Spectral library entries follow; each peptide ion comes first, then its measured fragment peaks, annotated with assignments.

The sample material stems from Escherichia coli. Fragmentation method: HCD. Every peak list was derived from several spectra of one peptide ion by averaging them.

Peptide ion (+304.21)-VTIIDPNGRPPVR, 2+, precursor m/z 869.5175
110.07  15 / 139.09  20 / 141.09  14 / 141.10  16 / 143.10  30 / 143.11  14 /
145.10  31 / 145.11  25 / 147.11  29 / 149.12  14 / 157.10  11 / 158.08  6 /
159.11  10 / 160.09  10 / 161.11  11 / 162.10  9 / 163.10  25 / 163.11  25 /
165.12  17 / 166.10  42 / 175.12  33 = y1 / 197.13  10 / 201.18  65 / 203.19  17 /
205.19  18 / 219.19  43 / 221.20  12 / 223.20  20 / 255.15  17 / 259.10  22 /
298.18  11 / 305.21  36 = intact tag / 323.22  13 / 376.29  11 = a1 / 404.28  82 = b1 / 425.23  15 = int. PNGR /
434.26  13 / 446.76  20 = y8^2 / 451.32  14 / 461.31  6 / 466.27  10 / 468.30  29 = y4 /
505.33  20 = b2 / 618.42  13 = b3 / 633.36  9 / 736.42  26 / 832.49  11 / 843.49  25 /
846.53  72 = b5 / 848.51  10 / 850.50  15 / 860.52  5 = p-H2O^2 / 861.01  25 = p-NH3^2 / 875.49  37 = y8-NH3 /
892.52  100 = y8 / 895.59  5 / 1270.76  5 = b9 / 1317.73  5 = y12-NH3 / 1335.76  12 / 1416.82  10 /
1431.78  5 / 1433.86  26 / 1434.83  12 / 1435.82  13
Assignment confidence: firm, 99%

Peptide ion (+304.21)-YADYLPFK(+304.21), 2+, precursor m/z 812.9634
101.07  9 / 110.07  46 / 129.10  7 / 136.08  34 = imm Y / 139.09  25 / 141.09  17 /
141.10  22 / 143.10  34 / 145.10  35 / 145.11  20 / 147.11  27 / 149.12  22 /
157.10  13 / 159.09  5 / 159.10  9 / 160.09  7 / 161.11  12 / 162.10  7 /
163.10  13 / 163.11  19 / 165.12  11 / 166.10  19 / 175.12  15 / 188.11  8 /
188.15  5 / 201.18  100 / 203.18  30 / 205.19  33 / 213.09  7 / 217.14  8 /
219.19  73 / 221.20  21 / 223.20  24 / 233.13  6 / 245.13  7 / 259.09  8 /
304.23  10 / 305.21  39 = intact tag / 323.22  18 / 331.15  7 / 350.14  8 = int. ADY / 376.25  25 /
391.24  6 / 404.28  11 / 418.30  9 / 440.28  20 = a1 / 451.32  55 = y1 / 468.28  46 = b1 /
477.26  6 / 511.32  9 = a2 / 539.31  21 = b2 / 598.39  5 = y2 / 654.34  84 = b3 / 695.44  71 = y3 /
789.41  14 = a4 / 808.53  7 = y4 / 817.41  44 = b4 / 830.50  7 / 902.50  11 = a5 / 930.49  40 = b5 /
971.59  7 = y5 / 1157.67  7 / 1320.72  20 / 1322.69  5
Assignment confidence: firm, 99%

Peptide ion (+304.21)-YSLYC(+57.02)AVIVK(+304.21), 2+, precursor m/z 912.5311
110.07  21 / 129.10  8 / 133.04  8 = imm C(cam) / 136.08  31 = imm Y / 139.09  23 / 141.09  19 /
141.10  16 / 143.10  34 / 145.10  32 / 145.11  23 / 147.11  31 / 149.12  22 /
157.10  10 / 159.11  9 / 161.11  13 / 163.10  8 / 163.11  18 / 165.12  8 /
166.10  14 / 175.12  13 / 188.11  7 / 201.18  100 / 203.19  29 / 205.19  36 /
215.12  7 / 219.20  67 / 221.20  20 / 223.20  22 / 233.13  8 / 259.10  8 /
304.23  8 / 305.21  34 = intact tag / 323.22  13 / 331.15  10 = int. C(+57.02)AV / 332.20  7 / 376.25  10 /
440.28  24 = a1 / 451.32  82 = y1 / 468.28  61 = b1 / 486.27  8 / 527.31  7 = a2 / 537.30  16 = b2-H2O /
550.39  36 = y2 / 555.31  35 = b2 / 640.40  11 = a3 / 650.39  14 = b3-H2O / 663.47  27 = y3 / 668.40  32 = b3 /
762.55  7 = y4 / 803.46  9 = a4 / 831.46  25 = b4 / 833.59  7 = y5 / 900.48  8 / 971.52  7 /
991.49  20 = b5 / 993.63  10 / 1062.53  40 = b6 / 1133.61  7 = a7 / 1156.68  10 = y7 / 1161.60  45 = b7 /
1274.69  22 = b8 / 1356.79  9 = y9 / 1373.75  12 = b9 / 1519.86  25
Assignment confidence: firm, 99%

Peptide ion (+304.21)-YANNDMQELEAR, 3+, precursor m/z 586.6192
101.07  25 = imm Q / 102.06  31 = imm E / 104.05  53 = imm M / 110.07  46 / 136.08  38 = imm Y / 139.09  23 /
141.09  14 / 141.10  15 / 143.10  24 / 145.10  33 / 145.11  13 / 147.11  26 /
149.12  17 / 153.11  20 / 158.09  29 = y1-NH3 / 163.10  18 / 163.11  16 / 166.10  34 /
167.08  22 / 171.08  13 / 175.12  75 = y1 / 185.09  12 / 186.09  12 / 195.08  25 /
199.11  17 / 201.18  58 / 203.18  20 / 205.19  25 / 212.10  27 / 213.09  56 /
219.19  52 / 221.20  17 / 223.20  15 / 227.10  43 / 229.13  16 = y2-NH3 / 243.14  13 /
246.16  84 = y2 / 255.09  14 / 258.11  13 / 259.09  20 / 305.21  34 = intact tag / 313.15  12 /
323.22  23 / 324.12  12 / 341.15  40 / 375.20  26 = y3 / 436.23  43 / 439.19  25 /
440.28  27 = a1 / 451.32  73 / 468.28  100 = b1 / 488.29  44 = y4 / 539.31  37 = b2 / 553.22  16 /
564.40  22 / 617.33  52 = y5 / 651.44  15 / 653.36  27 = b3 / 728.36  24 = y6-NH3 / 737.39  20 /
745.39  54 = y6 / 865.40  14 = b5-NH3 / 876.43  26 = y7 / 882.43  42 = b5
Assignment confidence: firm, 99%

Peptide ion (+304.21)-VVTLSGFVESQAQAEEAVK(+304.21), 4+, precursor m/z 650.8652
101.07  19 = imm Q / 102.06  28 = imm E / 103.05  5 / 110.07  19 / 136.08  14 / 139.09  8 /
141.09  5 / 141.10  7 / 143.10  10 / 145.10  12 / 145.11  7 / 147.11  10 /
149.12  8 / 155.08  6 / 159.09  6 / 163.10  9 / 163.11  7 / 165.12  6 /
166.10  28 / 173.09  6 = int. AE-CO / 175.12  6 / 183.08  7 = int. AE-H2O / 183.11  6 = int. VT-H2O / 200.10  13 = int. QA /
201.09  15 = int. AE / 201.12  7 = int. VT / 201.18  32 / 203.18  9 / 205.19  11 / 216.10  13 = int. SQ /
219.19  34 / 221.20  9 / 223.20  11 / 229.12  11 = int. VE / 259.09  21 = int. EE / 292.13  6 = int. SGF /
293.70  9 / 302.70  6 = y3-NH3^2 / 305.21  19 = intact tag / 323.22  10 / 327.13  9 / 330.13  6 = int. AEE /
350.24  8 / 359.03  7 / 393.76  6 / 398.17  6 / 404.28  42 = b1 / 422.27  9 /
451.32  100 = y1 / 503.35  30 = b2 / 522.35  7 / 550.39  33 = y2 / 586.39  24 = b3-H2O / 604.40  27 = b3 /
621.42  21 = y3 / 717.48  12 = b4 / 750.47  12 = y4 / 804.51  7 = b5 / 843.52  9 = b6-H2O / 861.54  27 = b6 /
879.51  9 = y5 / 950.55  10 = y6 / 1008.61  21 = b7 / 1107.67  6 = b8
Assignment confidence: firm, 99%

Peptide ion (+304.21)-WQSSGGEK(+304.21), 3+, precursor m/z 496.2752
101.07  15 = imm Q / 102.06  16 = imm E / 110.07  4 / 127.09  12 / 129.07  4 / 129.10  6 /
130.05  5 / 130.07  19 / 139.09  8 / 141.09  5 / 141.10  22 / 143.10  12 /
143.11  4 / 145.06  4 / 145.10  15 / 145.11  6 / 147.11  10 / 149.12  9 /
153.11  17 / 159.08  4 / 159.09  18 = imm W / 161.11  4 / 163.10  6 / 163.11  6 /
165.12  5 / 166.10  10 / 169.10  14 / 175.12  5 / 185.17  6 / 186.13  100 /
187.07  5 / 187.09  5 / 188.11  4 / 198.09  3 / 201.18  36 / 203.19  9 /
205.19  14 / 214.12  50 / 219.11  3 / 219.19  31 / 221.20  8 / 223.20  12 /
229.12  7 / 233.13  5 / 246.15  7 / 274.19  4 / 305.21  19 = intact tag / 313.19  14 /
322.24  4 / 451.32  53 = y1 / 463.30  9 = a1 / 490.29  5 / 491.29  21 = b1 / 562.36  3 = y2-H2O /
566.35  21 / 580.36  4 = y2 / 619.35  7 = b2 / 637.38  6 = y3 / 679.43  20 / 688.37  5 /
694.41  9 = y4 / 778.50  14 / 781.44  4 = y5 / 868.47  4 = y6
Assignment confidence: firm, 99%